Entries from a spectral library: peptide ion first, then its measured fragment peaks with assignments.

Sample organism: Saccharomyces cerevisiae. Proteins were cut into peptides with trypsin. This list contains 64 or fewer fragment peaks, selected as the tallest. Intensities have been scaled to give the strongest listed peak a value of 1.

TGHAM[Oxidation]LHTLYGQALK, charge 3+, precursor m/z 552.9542
(101.071,0.147) = imm(Q)
(102.056,0.124)
(110.072,1.000) = imm(H)
(113.072,0.241)
(115.738,0.100)
(120.082,0.113)
(129.103,0.783) = y1-H2O
(130.087,0.328) = y1-NH3
(131.082,0.376) = a2
(136.076,0.801) = imm(Y)
(147.113,0.541) = y1
(159.078,0.180) = b2
(175.073,0.122)
(175.119,0.120)
(187.145,0.105)
(232.146,0.156)
(239.114,0.172) = internal HT
(245.050,0.098)
(258.104,0.102)
(260.198,0.156) = y2
(272.171,0.157)
(285.180,0.107)
(296.138,0.136) = b3
(306.389,0.088)
(368.682,0.256)
(386.214,0.102)
(402.179,0.245)
(433.207,0.145) = b8++
(460.956,0.123)
(494.599,0.195)
(500.606,0.114)
(515.787,0.108) = y9++
(534.288,0.327)
(534.974,0.198)
(535.283,0.198)
(563.325,0.126) = y10-H2O++
(608.299,0.174)
(663.824,0.156) = b12++
(664.316,0.133)
(679.387,0.311) = y6
(681.369,0.287) = y12++
(723.330,0.143)
(727.829,0.143)
(792.470,0.196) = y7
(893.523,0.162) = y8
(932.462,0.236)
Estimated confidence: confident, 99%

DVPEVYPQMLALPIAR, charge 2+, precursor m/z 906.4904
(110.072,0.087)
(120.081,0.241)
(129.103,0.126)
(136.076,0.091) = imm(Y)
(147.114,0.047)
(159.092,0.059)
(171.114,0.038)
(175.121,0.050) = y1
(187.109,0.083) = a2
(197.130,0.100)
(199.109,0.173)
(201.125,0.032)
(226.120,0.052)
(227.104,0.676)
(244.168,0.062)
(298.141,0.037)
(298.180,0.083)
(323.212,0.048)
(326.173,0.504) = internal VPE
(341.222,0.085)
(399.225,0.163)
(412.184,0.053)
(424.223,0.075)
(431.216,0.097)
(441.200,0.091) = b4
(456.296,0.142) = y4
(461.242,0.107)
(489.237,0.111) = internal PEVY
(512.275,0.034) = a5
(540.269,0.071) = b5
(541.285,0.038) = internal PQMLA
(548.221,0.166)
(553.272,0.041)
(555.330,0.086) = y10++
(555.839,0.038)
(565.290,0.034)
(566.370,0.128)
(569.380,0.052) = y5
(575.253,0.042)
(604.272,0.033)
(623.355,0.045)
(636.867,0.045) = y11++
(640.421,0.065) = y6
(661.309,0.054)
(703.344,0.043) = b6
(704.333,0.069)
(713.441,0.043)
(721.354,0.362)
(753.499,0.082) = y7
(760.348,0.045)
(799.452,0.047) = y14++
(884.564,0.058)
(888.469,0.032)
(889.427,0.034)
(1012.598,0.042) = y9
(1109.654,1.000) = y10
(1168.589,0.040)
(1200.587,0.032)
(1226.588,0.037) = b11-NH3
(1272.720,0.368) = y11
(1290.595,0.037)
(1371.794,0.088) = y12
(1500.855,0.034) = y13
(1597.904,0.034) = y14
Estimated confidence: confident, 99%

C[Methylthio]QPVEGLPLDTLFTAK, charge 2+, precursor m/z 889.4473
(110.072,0.059)
(120.081,0.325) = imm(F)
(122.010,0.180) = a1
(129.103,0.232) = y1-H2O
(130.066,0.061)
(130.087,0.114) = y1-NH3
(136.076,0.126)
(147.113,0.181) = y1
(159.092,0.226)
(167.031,0.309)
(169.134,0.544)
(182.069,0.073)
(183.149,0.062)
(185.094,0.058)
(188.072,0.255)
(197.129,0.326)
(201.124,0.069) = y2-NH3
(205.098,0.084)
(227.104,0.091)
(246.182,0.072)
(261.037,0.106) = b2-NH3
(278.064,0.379) = b2
(282.147,0.075)
(284.161,0.091)
(316.130,0.077)
(319.201,0.058) = y3
(326.173,0.398) = internal PVE
(342.131,0.135)
(375.117,0.071) = b3
(381.214,0.124)
(383.194,0.285) = internal PVEG
(427.222,0.086) = internal PLDT
(466.267,0.114) = y4
(468.285,0.237)
(496.279,0.141) = internal PVEGL
(516.287,0.110)
(544.278,0.166)
(566.372,0.096)
(579.349,0.059) = y5
(680.408,0.118) = y6
(687.377,0.059) = internal PLDTLF
(750.926,0.060) = y14++
(754.414,0.070)
(795.427,0.080) = y7
(825.456,0.205)
(923.443,0.099)
(958.957,0.062)
(987.548,0.068) = y9-H2O
(1005.565,1.000) = y9
(1031.503,0.058)
(1064.017,0.172)
(1082.016,0.065)
(1096.554,0.086)
(1118.583,0.080)
(1145.545,0.071)
(1156.538,0.062)
(1175.674,0.240) = y11
(1233.569,0.072)
(1286.709,0.079) = y12-H2O
(1304.713,0.252) = y12
(1334.614,0.067)
(1403.806,0.075)
(1500.840,0.151) = y14
(1502.874,0.058)
Estimated confidence: confident, 99%

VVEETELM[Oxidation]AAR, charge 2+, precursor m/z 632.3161
(102.055,0.070) = imm(E)
(110.072,0.135)
(129.103,0.061)
(130.086,0.032)
(136.076,0.179)
(143.119,0.033)
(147.114,0.048)
(171.150,1.000) = a2
(175.119,0.093) = y1
(199.145,0.474) = b2
(201.125,0.071) = internal VE-CO
(213.088,0.038) = internal ET-H2O
(223.109,0.073)
(229.120,0.111) = internal VE
(231.098,0.082) = internal ET
(233.094,0.064)
(241.084,0.052) = internal EE-H2O
(246.158,0.055) = y2
(248.162,0.055)
(251.102,0.076)
(259.092,0.094) = internal EE
(317.196,0.087) = y3
(328.189,0.100) = b3
(332.163,0.091) = internal LM[Oxidation]A
(342.133,0.055)
(358.158,0.046)
(363.186,0.043)
(400.231,0.037) = y4-CH4SO
(409.208,0.048)
(421.212,0.030)
(453.164,0.031)
(464.229,0.130) = y4
(466.229,0.053)
(513.317,0.068) = y5-CH4SO
(559.308,0.031)
(577.317,0.201) = y5
(578.313,0.054)
(642.358,0.081) = y6-CH4SO
(656.367,0.111)
(657.366,0.123)
(706.357,0.173) = y6
(713.386,0.178)
(714.389,0.210)
(743.407,0.181) = y7-CH4SO
(767.903,0.044)
(768.405,0.046)
(780.330,0.069)
(807.406,0.339) = y7
(824.419,0.082)
(825.418,0.095)
(842.451,0.057)
(851.373,0.054)
(872.454,0.222) = y8-CH4SO
(912.475,0.058)
(913.486,0.215)
(918.445,0.044) = y8-H2O
(936.448,0.308) = y8
(983.486,0.063)
(1001.494,0.563) = y9-CH4SO
(1012.553,0.044)
(1047.475,0.084) = y9-H2O
(1065.494,0.689) = y9
(1100.559,0.030) = y10-CH4SO
(1164.563,0.051) = y10
Estimated confidence: confident, 99%